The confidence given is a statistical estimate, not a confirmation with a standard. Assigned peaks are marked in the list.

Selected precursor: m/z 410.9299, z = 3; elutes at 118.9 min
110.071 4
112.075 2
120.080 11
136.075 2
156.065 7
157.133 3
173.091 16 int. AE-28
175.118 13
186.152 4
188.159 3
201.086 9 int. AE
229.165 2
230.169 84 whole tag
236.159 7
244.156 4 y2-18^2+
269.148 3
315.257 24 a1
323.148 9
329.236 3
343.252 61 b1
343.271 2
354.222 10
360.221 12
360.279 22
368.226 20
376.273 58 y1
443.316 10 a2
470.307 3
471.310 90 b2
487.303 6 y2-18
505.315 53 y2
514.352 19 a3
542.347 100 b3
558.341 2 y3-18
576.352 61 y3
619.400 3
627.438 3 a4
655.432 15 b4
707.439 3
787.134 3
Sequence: (+229.16)-LQAIAEK(+229.16)
Confidence: 98%
Mods: a TMT 6/10/11-plex tag on the N-terminus and a TMT 6/10/11-plex tag on K7 | Mass error: -5.7 ppm | Share of listed intensity explained: 80% | Measured neutral mass: 1229.768 Da

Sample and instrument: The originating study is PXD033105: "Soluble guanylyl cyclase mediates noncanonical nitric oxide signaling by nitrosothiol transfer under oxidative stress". Species listed for the study: Mus musculus and Rattus norvegicus. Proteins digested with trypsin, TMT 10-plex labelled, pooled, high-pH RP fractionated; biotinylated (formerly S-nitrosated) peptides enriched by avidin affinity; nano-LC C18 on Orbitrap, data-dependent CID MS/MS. The peptides come from proteins digested with trypsin. Data acquired on Q Exactive HF.